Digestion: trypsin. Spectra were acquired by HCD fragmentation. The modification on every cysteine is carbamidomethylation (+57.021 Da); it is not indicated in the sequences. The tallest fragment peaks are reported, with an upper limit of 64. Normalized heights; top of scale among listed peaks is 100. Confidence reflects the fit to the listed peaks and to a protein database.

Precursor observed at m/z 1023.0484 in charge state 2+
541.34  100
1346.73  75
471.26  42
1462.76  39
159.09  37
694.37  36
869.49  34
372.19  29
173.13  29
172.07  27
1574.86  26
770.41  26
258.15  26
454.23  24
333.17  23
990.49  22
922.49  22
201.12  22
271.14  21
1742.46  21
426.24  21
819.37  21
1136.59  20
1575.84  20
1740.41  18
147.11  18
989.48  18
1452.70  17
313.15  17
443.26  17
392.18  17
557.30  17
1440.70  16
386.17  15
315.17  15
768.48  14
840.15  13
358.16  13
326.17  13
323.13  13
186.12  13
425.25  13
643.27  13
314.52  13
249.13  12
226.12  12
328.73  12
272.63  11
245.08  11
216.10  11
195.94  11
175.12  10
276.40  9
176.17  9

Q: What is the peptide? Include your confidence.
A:
- SLGNVIDPLDVLDGITFEK (high)

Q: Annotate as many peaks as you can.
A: y1 at 147.11 | a2 at 173.13 | b2 at 201.12 | b3 at 258.15 | int GNV at 271.14 | int IDP at 326.17 | b4 at 372.19 | a5 at 443.26 | b5-NH3 at 454.23 | b5 at 471.26 | y6 at 694.37 | y8 at 922.49 | y10 at 1136.59 | y12 at 1346.73 | y14 at 1574.86